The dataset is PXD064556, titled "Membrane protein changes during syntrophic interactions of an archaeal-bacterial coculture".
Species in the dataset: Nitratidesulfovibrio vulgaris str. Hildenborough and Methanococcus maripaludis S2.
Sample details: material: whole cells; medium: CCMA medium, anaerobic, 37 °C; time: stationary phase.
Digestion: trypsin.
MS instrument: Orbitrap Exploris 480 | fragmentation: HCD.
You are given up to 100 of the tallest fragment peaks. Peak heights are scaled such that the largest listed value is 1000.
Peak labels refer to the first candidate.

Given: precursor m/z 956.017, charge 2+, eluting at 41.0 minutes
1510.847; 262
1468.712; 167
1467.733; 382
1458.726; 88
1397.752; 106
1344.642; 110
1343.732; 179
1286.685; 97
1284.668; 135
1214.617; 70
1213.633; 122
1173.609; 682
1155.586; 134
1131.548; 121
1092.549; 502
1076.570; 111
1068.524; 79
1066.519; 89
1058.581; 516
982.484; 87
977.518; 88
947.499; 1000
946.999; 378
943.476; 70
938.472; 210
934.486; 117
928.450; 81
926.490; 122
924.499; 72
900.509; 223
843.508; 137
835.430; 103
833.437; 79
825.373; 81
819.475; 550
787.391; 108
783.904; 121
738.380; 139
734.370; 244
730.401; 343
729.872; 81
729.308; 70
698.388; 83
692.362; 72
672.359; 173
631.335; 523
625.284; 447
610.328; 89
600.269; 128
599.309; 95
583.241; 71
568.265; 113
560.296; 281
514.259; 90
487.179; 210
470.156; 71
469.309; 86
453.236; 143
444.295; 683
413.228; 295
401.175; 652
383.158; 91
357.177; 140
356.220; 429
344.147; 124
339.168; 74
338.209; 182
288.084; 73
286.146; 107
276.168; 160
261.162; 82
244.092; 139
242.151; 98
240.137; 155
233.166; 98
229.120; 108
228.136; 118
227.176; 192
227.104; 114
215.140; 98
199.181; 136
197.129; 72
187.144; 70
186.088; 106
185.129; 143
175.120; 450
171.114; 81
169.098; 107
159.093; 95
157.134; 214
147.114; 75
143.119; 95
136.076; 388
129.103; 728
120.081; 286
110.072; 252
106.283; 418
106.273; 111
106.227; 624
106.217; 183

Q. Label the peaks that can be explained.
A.
175.12 → y1 +R
444.30 → y4 +VVA
819.48 → y7 +LFD
934.49 → y8 +D
1076.57 → y10 +AA
1213.63 → y11 +H
1284.67 → y12 +A
1397.75 → y13 +L
1510.85 → y14 +L
286.15 → b2 +RE
401.18 → b3 +D
514.26 → b4 +L
698.39 → b6 +LA
835.43 → b7 +H
977.52 → b9 +AA
1092.55 → b10 +D
1467.73 → b13 +LFD
734.37 → b13++
783.90 → b14++ +V
833.44 → b15++ +V
1058.58 → y10-H2O
610.33 → b5-NH3
947.00 → precursor-H2O++
947.50 → precursor-NH3++
110.07 → H immonium
120.08 → F immonium

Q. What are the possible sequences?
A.
1. REDLLAHAADLFDVVAR, probability 0.99

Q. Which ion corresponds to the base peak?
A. m/z 947.499: precursor-NH3++, the whole peptide after loss of ammonia.